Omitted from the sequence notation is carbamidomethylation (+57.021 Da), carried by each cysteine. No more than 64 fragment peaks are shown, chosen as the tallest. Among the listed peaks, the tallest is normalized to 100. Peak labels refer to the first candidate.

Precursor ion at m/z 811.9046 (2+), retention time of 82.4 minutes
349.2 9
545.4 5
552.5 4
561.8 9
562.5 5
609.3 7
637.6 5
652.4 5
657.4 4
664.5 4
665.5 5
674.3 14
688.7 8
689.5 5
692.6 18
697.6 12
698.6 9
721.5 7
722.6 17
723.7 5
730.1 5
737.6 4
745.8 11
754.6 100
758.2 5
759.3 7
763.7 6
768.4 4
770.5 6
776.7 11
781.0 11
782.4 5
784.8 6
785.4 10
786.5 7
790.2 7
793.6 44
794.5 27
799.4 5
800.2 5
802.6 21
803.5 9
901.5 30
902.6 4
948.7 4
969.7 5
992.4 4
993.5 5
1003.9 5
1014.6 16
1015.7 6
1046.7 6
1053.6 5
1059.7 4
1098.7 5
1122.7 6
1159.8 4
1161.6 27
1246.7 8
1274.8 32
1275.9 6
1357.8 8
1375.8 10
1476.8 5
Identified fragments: 349.2 [y3+] | 722.6 [y6+] | 1122.7 [y9+] | 561.8 [y9++] | 697.6 [y12++] | 754.6 [y13++] | 657.4 [b6+] | 786.5 [b7+] | 901.5 [b8+] | 1014.6 [b9+] | 1161.6 [b10+] | 1274.8 [b11+] | 1375.8 [b12+] | 1476.8 [b13+] | 948.7 [y8-H2O+] | 745.8 [y13-H2O++] | 768.4 [b7-H2O+] | 1357.8 [b12-H2O+] | 723.7 [y6+ isotope] | 902.6 [b8+ isotope] | 1015.7 [b9+ isotope] | 1275.9 [b11+ isotope]
Suggested sequence: DNGVDREDLFITTK
Conf.: high
Alternatives: none
PTMs: none
Theoretical neutral mass: 1621.7948 Da
Error: -0.1 ppm
Bonds covered: 11 of 13
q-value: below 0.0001
From protein: Aldo/keto reductase family protein (NWMN_0672, A0A0H3K7I4)
Position in protein: 62-75
Protein's organism: Staphylococcus aureus
Neutral mass: 1621.795 Da
Residues the ladder does not order: G3-D5

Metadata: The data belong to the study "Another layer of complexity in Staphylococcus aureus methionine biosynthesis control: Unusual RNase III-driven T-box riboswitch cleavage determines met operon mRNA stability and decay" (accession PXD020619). Material from Staphylococcus aureus subsp. aureus str. Newman was analysed. The digestion used trypsin. The spectra were recorded with CID fragmentation. Fragment masses are of low resolution, good to about 0.5 m/z.